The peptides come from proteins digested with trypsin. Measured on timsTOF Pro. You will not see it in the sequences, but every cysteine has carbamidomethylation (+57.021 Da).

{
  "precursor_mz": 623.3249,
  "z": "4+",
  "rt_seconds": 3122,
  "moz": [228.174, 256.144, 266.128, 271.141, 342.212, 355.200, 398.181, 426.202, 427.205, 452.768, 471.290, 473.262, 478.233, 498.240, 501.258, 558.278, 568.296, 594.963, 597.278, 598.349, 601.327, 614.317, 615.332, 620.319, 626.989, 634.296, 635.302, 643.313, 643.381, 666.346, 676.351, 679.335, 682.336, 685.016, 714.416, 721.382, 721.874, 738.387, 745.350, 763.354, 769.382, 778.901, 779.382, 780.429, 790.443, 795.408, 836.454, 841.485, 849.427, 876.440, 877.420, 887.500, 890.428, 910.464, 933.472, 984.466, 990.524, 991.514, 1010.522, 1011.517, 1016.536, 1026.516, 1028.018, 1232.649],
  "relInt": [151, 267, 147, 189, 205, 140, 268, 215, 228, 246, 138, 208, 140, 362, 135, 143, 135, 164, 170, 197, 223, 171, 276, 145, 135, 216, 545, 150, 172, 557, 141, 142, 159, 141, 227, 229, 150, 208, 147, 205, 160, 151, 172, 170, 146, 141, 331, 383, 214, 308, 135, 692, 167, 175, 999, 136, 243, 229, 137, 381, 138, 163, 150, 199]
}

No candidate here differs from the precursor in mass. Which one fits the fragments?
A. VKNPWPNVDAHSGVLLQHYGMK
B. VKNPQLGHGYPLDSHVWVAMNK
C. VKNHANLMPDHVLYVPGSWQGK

A

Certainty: near certain
Marked peaks: y4 (498.240), y5 (635.302), y6 (763.354), y7 (876.440), y11 (1232.649), y17²⁺ (933.472), y18²⁺ (1026.516), b2 (228.174), b3 (342.212), b7 (836.454), b14³⁺ (501.258), b20³⁺ (738.387), y12-H2O²⁺ (676.351), y14-H2O²⁺ (769.382), internal-NPW (398.181), internal-PNVD (426.202), internal-PNVDAH (634.296)